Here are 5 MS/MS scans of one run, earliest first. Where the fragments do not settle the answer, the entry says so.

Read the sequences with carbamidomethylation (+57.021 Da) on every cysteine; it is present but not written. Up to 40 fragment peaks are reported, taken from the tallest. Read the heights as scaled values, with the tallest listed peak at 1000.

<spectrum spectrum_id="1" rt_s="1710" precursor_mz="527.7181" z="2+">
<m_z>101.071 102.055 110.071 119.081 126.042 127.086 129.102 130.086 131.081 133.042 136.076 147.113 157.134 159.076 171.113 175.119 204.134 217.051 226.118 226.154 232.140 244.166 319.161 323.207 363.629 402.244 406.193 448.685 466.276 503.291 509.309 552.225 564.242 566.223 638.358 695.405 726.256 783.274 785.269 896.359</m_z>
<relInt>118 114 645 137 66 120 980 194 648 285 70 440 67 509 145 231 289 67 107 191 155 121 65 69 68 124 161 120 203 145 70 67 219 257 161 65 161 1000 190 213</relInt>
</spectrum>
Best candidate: SALGCCSDGK
How sure: confident, 99%
Modified residues: only the fixed ones
Taxon: Homo sapiens
Marked peaks:
147.11 y1 +K
204.13 y2 +G
319.16 y3 +D
406.19 y4 +S
566.22 y5 +C
726.26 y6 +C
363.63 y6(2+)
783.27 y7 +G
896.36 y8 +L
448.69 y8(2+)
159.08 b2 +SA
129.10 y1-H2O
130.09 y1-NH3
131.08 a2
244.17 a3
171.11 internal LG
133.04 immonium C(cam)

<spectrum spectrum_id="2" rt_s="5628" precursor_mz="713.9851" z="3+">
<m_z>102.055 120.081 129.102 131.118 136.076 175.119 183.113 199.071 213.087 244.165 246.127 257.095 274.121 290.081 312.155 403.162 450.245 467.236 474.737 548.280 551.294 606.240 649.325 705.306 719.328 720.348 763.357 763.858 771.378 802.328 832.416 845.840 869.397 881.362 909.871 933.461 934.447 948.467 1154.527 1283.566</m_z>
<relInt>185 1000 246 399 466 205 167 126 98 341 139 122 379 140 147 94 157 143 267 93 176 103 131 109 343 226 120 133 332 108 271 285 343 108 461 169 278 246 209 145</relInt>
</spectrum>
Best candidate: LCEPN[+0.9840]NKEGYYGYTGAFR
How sure: fairly confident, 90%
Other candidates: LCEPNN[+0.9840]KEGYYGYTGAFR (doubtful, 10%)
The peaks do not settle the modification site.
Modified residues: deamidation on N5
Taxon: Homo sapiens
Marked peaks under the best match:
175.12 y1 +R
450.25 y4 +GAF
551.29 y5 +T
771.38 y7 +GY
934.45 y8 +Y
1154.53 y10 +GY
1283.57 y11 +E
763.36 y13(2+) +NK
869.40 y15(2+) +PN[+0.9840]
274.12 b2 +LC
403.16 b3 +E
246.13 a2
213.09 internal PN[+0.9840]
290.08 internal CE
102.06 immonium E
120.08 immonium F
136.08 immonium Y
763.86 y13(2+) iso1

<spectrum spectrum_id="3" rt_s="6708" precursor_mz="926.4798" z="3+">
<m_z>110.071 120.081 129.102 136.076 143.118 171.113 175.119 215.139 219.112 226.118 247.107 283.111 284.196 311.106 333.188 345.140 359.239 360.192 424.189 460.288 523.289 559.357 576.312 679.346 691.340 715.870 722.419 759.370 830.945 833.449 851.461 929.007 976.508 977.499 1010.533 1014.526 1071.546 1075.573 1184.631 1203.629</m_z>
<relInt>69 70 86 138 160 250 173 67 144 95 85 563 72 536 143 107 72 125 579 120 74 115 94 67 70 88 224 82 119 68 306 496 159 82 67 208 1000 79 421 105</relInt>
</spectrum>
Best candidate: FLKVPPRMDAKM[+15.9949]YLGYEYVTAIR
How sure: tentative, 55%
Other candidates: FLKVPPRM[+15.9949]DAKMYLGYEYVTAIR (doubtful, 35%)
The peaks do not settle the modification site.
Taxon: Homo sapiens
Marked peaks under the best match:
175.12 y1 +R
359.24 y3 +AI
460.29 y4 +T
559.36 y5 +V
722.42 y6 +Y
851.46 y7 +E
1014.53 y8 +Y
1071.55 y9 +G
1184.63 y10 +L
833.45 y7-H2O
424.19 internal M[+15.9949]YL
120.08 immonium F
136.08 immonium Y

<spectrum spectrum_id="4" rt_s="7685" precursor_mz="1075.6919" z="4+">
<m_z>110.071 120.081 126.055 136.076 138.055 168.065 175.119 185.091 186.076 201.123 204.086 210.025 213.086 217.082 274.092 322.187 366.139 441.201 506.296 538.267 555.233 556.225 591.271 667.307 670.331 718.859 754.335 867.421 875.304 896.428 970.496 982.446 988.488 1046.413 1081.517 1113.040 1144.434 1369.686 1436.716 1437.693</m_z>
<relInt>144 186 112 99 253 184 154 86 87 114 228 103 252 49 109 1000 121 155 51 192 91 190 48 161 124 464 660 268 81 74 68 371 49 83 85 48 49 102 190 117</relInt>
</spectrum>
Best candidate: SDGDGRGDACKDDFDHDSVPDIDDICPEN[+0.9840]VDISETDFR
How sure: tentative, 50%
Other candidates: SDGDGRGDACKDDFDHDSVPDIDDICPENVDISETDFR isolated at M+1 (doubtful, 5%); none of these (tentative, 45%)
The extra dalton could be deamidation or an isotope peak.
Marked peaks under the best match:
175.12 y1 +R
322.19 y2 +F
538.27 y4 +TD
667.31 y5 +E
754.34 y6 +S
867.42 y7 +I
982.45 y8 +D
1081.52 y9 +V
185.09 internal PD-CO
201.12 internal IS
213.09 internal PD
217.08 internal SE
441.20 internal PDID
556.23 internal PDIDD
110.07 immonium H
120.08 immonium F

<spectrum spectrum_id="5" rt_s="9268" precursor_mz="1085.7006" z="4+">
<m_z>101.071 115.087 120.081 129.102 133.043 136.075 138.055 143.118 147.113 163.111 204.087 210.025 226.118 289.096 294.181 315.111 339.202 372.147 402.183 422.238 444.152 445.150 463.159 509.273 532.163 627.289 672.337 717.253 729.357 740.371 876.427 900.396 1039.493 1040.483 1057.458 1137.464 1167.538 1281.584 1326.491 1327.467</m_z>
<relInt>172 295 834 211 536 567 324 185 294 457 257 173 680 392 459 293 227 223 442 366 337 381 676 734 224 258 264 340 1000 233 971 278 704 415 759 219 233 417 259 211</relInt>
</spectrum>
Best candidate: SGSCAPCADGTDFPQLCQLCPGCGCSTLNQYFGYSGAFK isolated at M+1
How sure: fairly confident, 90%
Modified residues: only the fixed ones
Taxon: Homo sapiens
Marked peaks:
147.11 y1 +K
294.18 y2 +F
422.24 y4 +GA
509.27 y5 +S
672.34 y6 +Y
729.36 y7 +G
876.43 y8 +F
1039.49 y9 +Y
1167.54 y10 +Q
1281.58 y11 +N
900.40 y16(2+)
1057.46 y19(2+) +PGC
1137.46 y20(2+) +C
463.16 b5
1326.49 b13
129.10 y1-H2O
445.15 b5-H2O
226.12 internal PQ
289.10 internal CQ
315.11 internal CPG
339.20 internal PQL
402.18 internal QLC
444.15 internal PCAD
532.16 internal PGCGC
627.29 internal PQLCQ
740.37 internal PQLCQL
101.07 immonium Q
120.08 immonium F
133.04 immonium C(cam)
136.08 immonium Y

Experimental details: The sample under study is from Homo sapiens. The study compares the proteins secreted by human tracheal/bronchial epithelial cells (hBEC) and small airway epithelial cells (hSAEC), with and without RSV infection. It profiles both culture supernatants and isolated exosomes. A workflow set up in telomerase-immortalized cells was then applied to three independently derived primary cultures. Method used for fragmentation: HCD.